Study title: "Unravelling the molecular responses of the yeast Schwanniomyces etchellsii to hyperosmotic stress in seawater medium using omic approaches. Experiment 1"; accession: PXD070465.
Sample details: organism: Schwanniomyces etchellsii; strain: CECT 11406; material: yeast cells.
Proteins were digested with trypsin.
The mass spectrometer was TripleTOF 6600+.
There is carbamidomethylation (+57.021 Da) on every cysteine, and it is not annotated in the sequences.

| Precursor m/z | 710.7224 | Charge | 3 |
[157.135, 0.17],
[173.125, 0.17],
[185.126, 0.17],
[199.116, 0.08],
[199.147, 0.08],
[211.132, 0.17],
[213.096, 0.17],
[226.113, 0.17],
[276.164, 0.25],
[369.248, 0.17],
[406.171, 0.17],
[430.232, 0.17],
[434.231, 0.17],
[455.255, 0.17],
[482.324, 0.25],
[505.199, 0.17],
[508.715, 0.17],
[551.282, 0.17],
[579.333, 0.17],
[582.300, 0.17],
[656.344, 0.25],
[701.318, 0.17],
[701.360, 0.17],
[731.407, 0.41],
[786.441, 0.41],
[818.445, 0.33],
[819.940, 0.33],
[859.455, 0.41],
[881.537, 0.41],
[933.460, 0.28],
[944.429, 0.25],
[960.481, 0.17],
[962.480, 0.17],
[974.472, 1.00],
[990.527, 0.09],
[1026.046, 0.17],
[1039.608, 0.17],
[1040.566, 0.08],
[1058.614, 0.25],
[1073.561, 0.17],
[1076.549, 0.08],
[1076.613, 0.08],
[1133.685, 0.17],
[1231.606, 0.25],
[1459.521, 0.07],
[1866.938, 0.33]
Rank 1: FALNGGLIIGTVDGANVEITR - strong, 90%
PTMs: none | Explained intensity: 40% | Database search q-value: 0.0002 | Order not shown by the fragments: F1-I8, G10-T11, G14-A15, N16-I19, T20-R21
Fragment assignments:
  276.16 y2
  430.23 y8²⁺
  656.34 b7-NH3
  731.41 y6
  786.44 b8
  859.46 y8
  881.54 b9-H2O
  974.47 y9
  1039.61 b11-H2O
  1040.57 b11-NH3
  1073.56 y10
  1231.61 y12